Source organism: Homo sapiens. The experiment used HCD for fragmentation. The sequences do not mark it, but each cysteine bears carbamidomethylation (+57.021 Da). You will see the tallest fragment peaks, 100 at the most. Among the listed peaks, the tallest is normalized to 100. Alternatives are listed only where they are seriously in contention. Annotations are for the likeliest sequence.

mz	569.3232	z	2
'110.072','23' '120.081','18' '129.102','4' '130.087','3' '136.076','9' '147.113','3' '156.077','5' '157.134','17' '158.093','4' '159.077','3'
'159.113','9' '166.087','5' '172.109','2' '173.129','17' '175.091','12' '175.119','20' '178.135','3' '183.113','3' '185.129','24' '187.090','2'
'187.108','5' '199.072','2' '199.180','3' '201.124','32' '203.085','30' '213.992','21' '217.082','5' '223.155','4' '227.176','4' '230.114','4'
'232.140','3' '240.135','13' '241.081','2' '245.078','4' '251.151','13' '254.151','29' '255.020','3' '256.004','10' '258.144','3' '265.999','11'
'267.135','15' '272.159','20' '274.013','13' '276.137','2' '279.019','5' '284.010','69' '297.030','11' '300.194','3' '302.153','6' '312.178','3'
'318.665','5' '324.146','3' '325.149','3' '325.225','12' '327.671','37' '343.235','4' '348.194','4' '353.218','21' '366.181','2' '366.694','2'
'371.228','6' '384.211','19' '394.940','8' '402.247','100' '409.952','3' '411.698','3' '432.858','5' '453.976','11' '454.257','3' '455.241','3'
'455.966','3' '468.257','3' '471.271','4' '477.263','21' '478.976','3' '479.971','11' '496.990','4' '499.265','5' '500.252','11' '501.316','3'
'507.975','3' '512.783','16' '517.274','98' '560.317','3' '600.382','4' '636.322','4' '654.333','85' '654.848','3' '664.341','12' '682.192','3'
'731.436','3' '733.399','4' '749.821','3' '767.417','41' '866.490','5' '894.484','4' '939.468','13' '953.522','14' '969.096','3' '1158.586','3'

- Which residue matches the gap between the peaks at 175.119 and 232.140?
  The gap amounts to 57.021; the matching residue is glycine (G) at residue mass 57.021.

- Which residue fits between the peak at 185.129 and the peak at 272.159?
  Difference 87.030, in line with serine (S) (residue mass 87.032).

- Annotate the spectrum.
  y1 +R (175.12), y2 +G (232.14), y4 +GL (402.25), y5 +N(deam) (517.27), y6 +H (654.33), y6++ (327.67), y7 +L (767.42), y7++ (384.21), y8 +V (866.49), y9 +S (953.52), y9++ (477.26), y10++ +A (512.78), b2 +LA (185.13), b3 +S (272.16), b4 +V (371.23), y1-NH3 (158.09), y5-NH3 (500.25), y9-H2O++ (468.26), b3-H2O (254.15), b4-H2O (353.22), a2 (157.13), a4 (343.24), prec-H2O++ (560.32), int. AS (159.08), int. SV-CO (159.11), int. SV (187.11), int. LH-CO (223.16), int. ASV-H2O (240.14), int. LH (251.15), int. ASV (258.14), int. SVL (300.19), int. LHN(deam) (366.18), H immonium (110.07)

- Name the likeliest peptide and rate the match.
  LASVLHN(deam)GLGR (prob. 99%)